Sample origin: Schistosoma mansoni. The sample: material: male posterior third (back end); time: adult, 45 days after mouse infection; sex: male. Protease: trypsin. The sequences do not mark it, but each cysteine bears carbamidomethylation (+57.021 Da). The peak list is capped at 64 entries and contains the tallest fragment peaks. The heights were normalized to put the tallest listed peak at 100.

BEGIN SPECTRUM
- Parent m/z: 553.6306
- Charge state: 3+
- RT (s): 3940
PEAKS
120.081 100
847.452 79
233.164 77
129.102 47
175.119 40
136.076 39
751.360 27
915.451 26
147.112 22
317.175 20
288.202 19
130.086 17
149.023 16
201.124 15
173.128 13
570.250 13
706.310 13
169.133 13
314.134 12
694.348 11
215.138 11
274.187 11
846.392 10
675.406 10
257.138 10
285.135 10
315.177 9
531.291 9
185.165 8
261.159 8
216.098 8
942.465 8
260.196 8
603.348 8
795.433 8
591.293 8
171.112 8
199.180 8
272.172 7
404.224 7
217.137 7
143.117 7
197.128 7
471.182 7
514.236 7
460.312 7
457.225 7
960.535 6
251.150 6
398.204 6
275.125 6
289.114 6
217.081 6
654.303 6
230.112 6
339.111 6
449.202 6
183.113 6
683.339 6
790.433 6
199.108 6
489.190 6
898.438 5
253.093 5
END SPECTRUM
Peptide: KSELLSHLPTDYQK
Posterior probability: 90%
Other contenders: none
Mods: none | Precursor error: +1.5 ppm | Explained intensity: 18% | Cleavages seen: 4 of 13 | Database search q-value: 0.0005 | From protein: DH domain-containing protein (A0A3Q0KRP4) | Organism: Schistosoma mansoni | Precursor neutral mass: 1657.870 Da | Order not fixed by the main ion series: K1-H7, T10-Q13
Ions assigned: 147.112 [y1], 654.303 [y5], 751.360 [y6], 795.433 [b7], 129.102 [y1-H2O], 130.086 [y1-NH3], 199.108 [b2-NH3], 136.076 [Imm-Y]